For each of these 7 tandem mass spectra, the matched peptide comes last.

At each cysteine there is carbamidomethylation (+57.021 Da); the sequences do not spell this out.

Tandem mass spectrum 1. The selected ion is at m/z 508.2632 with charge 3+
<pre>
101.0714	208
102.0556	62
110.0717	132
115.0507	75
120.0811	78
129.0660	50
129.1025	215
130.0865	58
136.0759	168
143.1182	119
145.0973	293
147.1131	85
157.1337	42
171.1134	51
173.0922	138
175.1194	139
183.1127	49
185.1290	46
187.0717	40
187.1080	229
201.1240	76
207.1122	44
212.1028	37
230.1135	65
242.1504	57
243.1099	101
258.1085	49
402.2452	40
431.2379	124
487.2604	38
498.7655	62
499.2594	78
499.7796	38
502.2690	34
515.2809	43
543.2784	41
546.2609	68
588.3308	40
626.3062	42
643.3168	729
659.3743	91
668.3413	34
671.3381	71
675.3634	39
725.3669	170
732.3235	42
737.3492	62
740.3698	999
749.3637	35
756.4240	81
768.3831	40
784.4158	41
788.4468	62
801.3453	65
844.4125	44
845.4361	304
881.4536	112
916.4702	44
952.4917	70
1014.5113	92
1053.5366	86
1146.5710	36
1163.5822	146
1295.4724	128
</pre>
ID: GGQVQTAGVGHEGAVR, 99%
Theoretical neutral mass: 1521.7648 Da
Intensity explained: 20%
Protein's organism: Trypanosoma brucei
Ion assignments: 101.0714 (immonium Q); 725.3669 (y7); 1163.5822 (y12-18); 175.1194 (y1); 110.0717 (immonium H); 881.4536 (y9); 243.1099 (b3); 1053.5366 (y11); 115.0507 (b2); 952.4917 (y10); 102.0556 (immonium E); 402.2452 (y4); 668.3413 (y6)

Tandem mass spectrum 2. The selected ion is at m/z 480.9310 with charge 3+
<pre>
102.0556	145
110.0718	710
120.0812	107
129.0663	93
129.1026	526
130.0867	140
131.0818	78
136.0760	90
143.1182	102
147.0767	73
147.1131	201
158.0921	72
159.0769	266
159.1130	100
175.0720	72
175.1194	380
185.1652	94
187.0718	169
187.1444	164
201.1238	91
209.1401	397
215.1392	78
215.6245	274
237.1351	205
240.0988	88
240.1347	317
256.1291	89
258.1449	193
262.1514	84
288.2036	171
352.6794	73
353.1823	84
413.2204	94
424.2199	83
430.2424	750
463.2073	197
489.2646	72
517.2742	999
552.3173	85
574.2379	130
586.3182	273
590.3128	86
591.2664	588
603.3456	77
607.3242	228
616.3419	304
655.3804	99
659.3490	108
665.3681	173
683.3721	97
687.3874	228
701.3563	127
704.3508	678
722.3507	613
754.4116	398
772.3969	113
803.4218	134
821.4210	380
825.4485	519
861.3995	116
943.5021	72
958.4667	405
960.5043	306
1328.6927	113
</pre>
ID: SSVKPSPAAVSPASR, 99%
Theoretical neutral mass: 1439.7732 Da
Intensity explained: 37%
Protein's organism: Trypanosoma brucei
Ion assignments: 517.2742 (y5); 430.2424 (y4); 825.4485 (b9); 754.4116 (b8); 175.1194 (y1); 240.1347 (int. PAA); 616.3419 (y6); 215.6245 (y4^2+); 586.3182 (b6); 258.1449 (int. AVS); 665.3681 (b7-18); 655.3804 (a7); 683.3721 (b7); 256.1291 (b3-18); 353.1823 (int. PSPA); 262.1514 (y2); 424.2199 (int. PSPAA); 147.0767 (a2); 158.0921 (y1-17); 175.0720 (b2)

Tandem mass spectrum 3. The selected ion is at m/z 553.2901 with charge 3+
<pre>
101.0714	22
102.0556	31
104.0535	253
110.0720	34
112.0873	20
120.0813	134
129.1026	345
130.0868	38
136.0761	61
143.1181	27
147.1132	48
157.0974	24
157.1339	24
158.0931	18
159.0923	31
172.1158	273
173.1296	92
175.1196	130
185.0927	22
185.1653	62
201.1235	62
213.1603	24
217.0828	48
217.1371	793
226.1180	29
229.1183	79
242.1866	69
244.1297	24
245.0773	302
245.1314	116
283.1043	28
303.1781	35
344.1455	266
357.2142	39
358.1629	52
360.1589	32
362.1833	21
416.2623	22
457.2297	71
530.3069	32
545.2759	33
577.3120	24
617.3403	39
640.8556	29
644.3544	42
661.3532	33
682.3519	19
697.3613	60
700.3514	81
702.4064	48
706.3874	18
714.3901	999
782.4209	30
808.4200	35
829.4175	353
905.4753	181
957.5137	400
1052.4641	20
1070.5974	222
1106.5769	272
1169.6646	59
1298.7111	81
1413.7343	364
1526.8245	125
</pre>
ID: MIDEVIKDPSNIQR, 99%
Theoretical neutral mass: 1656.8505 Da
Intensity explained: 73%
Protein's organism: Trypanosoma brucei
Ion assignments: 714.3901 (y6); 217.1371 (a2); 957.5137 (y8); 1413.7343 (y12); 829.4175 (y7); 245.0773 (int. DE); 344.1455 (int. DEV); 104.0535 (immonium M); 1070.5974 (y9); 175.1196 (y1); 1526.8245 (y13); 245.1314 (b2); 1298.7111 (y11); 229.1183 (int. ID); 457.2297 (int. IDEV); 242.1866 (int. IK); 201.1235 (int. ID-28); 185.1653 (int. VI-28); 697.3613 (y6-17); 1169.6646 (y10); 358.1629 (int. IDE); 217.0828 (int. DE-28); 617.3403 (y5); 357.2142 (int. IKD); 303.1781 (y2); 530.3069 (y4); 360.1589 (b3); 102.0556 (immonium E); 640.8556 (y11-18^2+); 244.1297 (int. KD); 157.0974 (int. PS-28); 213.1603 (int. VI); 416.2623 (y3); 101.0714 (immonium Q); 185.0927 (int. PS); 112.0873 (immonium R-17); 158.0931 (y1-17)

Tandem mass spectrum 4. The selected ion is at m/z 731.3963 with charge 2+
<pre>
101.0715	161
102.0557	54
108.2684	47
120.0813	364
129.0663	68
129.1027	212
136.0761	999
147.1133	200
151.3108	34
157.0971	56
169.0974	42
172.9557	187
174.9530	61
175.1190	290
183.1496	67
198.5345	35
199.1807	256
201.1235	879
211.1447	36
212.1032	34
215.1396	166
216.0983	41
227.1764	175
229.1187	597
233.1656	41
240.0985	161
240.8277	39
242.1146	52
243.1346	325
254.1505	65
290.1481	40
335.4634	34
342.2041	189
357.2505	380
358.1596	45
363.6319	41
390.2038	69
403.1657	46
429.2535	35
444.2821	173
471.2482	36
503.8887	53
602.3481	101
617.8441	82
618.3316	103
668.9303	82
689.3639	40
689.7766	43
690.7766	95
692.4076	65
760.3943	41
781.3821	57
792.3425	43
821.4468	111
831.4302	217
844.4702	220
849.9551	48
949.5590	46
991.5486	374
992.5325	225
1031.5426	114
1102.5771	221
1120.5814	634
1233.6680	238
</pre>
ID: DILEFLESASPLK, 99%
Theoretical neutral mass: 1460.7763 Da
Intensity explained: 59%
Protein's organism: Trypanosoma brucei
Ion assignments: 201.1235 (a2); 1120.5814 (y10); 229.1187 (b2); 357.2505 (y3); 991.5486 (y9); 120.0813 (immonium F); 243.1346 (int. LE); 199.1807 (int. IL-28); 1233.6680 (y11); 1102.5771 (y10-18); 844.4702 (y8); 129.1027 (y1-18); 147.1133 (y1); 342.2041 (b3); 227.1764 (int. IL); 444.2821 (y4); 215.1396 (int. LE-28); 602.3481 (y6); 390.2038 (int. LEF); 183.1496 (int. PL-28); 102.0557 (immonium E); 471.2482 (b4); 211.1447 (int. PL)

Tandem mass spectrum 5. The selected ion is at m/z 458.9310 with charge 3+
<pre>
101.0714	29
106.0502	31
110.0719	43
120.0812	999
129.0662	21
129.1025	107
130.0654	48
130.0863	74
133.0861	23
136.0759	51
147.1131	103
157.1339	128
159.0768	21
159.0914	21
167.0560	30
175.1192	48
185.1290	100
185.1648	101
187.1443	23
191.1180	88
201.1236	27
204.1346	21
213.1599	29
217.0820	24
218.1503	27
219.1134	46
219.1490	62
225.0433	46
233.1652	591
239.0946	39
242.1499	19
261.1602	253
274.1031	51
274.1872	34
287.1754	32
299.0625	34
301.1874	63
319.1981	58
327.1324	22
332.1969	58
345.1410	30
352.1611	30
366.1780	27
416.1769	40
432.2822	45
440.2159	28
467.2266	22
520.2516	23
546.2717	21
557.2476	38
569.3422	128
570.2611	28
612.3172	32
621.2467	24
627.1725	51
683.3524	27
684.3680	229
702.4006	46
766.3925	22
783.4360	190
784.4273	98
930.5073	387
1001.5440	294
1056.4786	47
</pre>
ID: LFLAFVDHLTAK, 99%
Theoretical neutral mass: 1373.7707 Da
Intensity explained: 74%
Protein's organism: Trypanosoma brucei
Ion assignments: 120.0812 (immonium F); 233.1652 (a2); 930.5073 (y8); 1001.5440 (y9); 261.1602 (b2); 684.3680 (y6); 783.4360 (y7); 157.1339 (int. LA-28); 569.3422 (y5); 129.1025 (y1-18); 147.1131 (y1); 185.1290 (int. LA); 191.1180 (int. AF-28); 130.0863 (y1-17); 301.1874 (y3-18); 319.1981 (y3); 332.1969 (int. FLA); 219.1134 (int. AF); 432.2822 (y4); 110.0719 (immonium H); 352.1611 (int. VDH); 201.1236 (y2-17); 366.1780 (int. DHL); 218.1503 (y2); 467.2266 (int. DHLT)

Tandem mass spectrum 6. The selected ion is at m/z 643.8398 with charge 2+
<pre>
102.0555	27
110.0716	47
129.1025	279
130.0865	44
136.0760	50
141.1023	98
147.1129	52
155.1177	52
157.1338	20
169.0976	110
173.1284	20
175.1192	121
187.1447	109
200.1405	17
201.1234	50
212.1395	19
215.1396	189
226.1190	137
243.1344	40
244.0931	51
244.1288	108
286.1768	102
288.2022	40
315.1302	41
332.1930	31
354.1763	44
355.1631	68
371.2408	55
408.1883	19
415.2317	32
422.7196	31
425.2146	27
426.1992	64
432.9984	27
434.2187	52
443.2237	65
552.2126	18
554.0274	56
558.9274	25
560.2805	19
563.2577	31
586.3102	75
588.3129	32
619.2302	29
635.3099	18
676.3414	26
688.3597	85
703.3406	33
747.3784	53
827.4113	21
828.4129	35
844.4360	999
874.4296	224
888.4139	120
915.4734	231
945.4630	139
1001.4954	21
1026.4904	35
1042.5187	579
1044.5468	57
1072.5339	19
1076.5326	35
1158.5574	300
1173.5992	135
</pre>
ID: TLALGQGQGENAK, 90%
Theoretical neutral mass: 1285.6626 Da
Intensity explained: 20%
Protein's organism: Trypanosoma brucei
Ion assignments: 129.1025 (y1-18); 215.1396 (b2); 888.4139 (y9); 187.1447 (a2); 286.1768 (b3); 443.2237 (y4-18); 147.1129 (y1); 201.1234 (y2-17); 130.0865 (y1-17); 703.3406 (y7); 332.1930 (y3); 102.0555 (immonium E); 1001.4954 (y10); 1072.5339 (y11); 200.1405 (y2-18)

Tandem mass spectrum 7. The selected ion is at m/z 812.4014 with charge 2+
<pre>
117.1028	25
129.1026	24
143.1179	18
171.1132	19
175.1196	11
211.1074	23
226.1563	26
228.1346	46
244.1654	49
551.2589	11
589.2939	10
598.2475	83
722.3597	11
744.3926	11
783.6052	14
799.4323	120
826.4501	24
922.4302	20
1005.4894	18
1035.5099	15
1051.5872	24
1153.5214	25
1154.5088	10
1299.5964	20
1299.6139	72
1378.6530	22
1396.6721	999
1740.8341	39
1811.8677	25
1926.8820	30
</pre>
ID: VQPPSSNDPLGSSNPK, 90%
Theoretical neutral mass: 1622.7900 Da
Intensity explained: 84%
Protein's organism: Trypanosoma brucei
Ion assignments: 1396.6721 (y14); 799.4323 (y8); 598.2475 (int. PPSSND); 1299.6139 (y13); 244.1654 (y2); 228.1346 (b2); 226.1563 (y2-18); 129.1026 (y1-18); 211.1074 (b2-17); 1378.6530 (y14-18); 922.4302 (b9); 171.1132 (int. LG); 143.1179 (int. LG-28); 1035.5099 (b10); 589.2939 (y6)

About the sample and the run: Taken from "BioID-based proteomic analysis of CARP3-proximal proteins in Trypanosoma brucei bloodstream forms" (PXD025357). Organism(s): Trypanosoma brucei. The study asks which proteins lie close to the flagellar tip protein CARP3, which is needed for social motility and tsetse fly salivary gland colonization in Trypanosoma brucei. Cleavage enzyme: trypsin. Spectrometer: Q Exactive. Where isotope peaks gave a fragment's charge, it was converted to its singly charged m/z.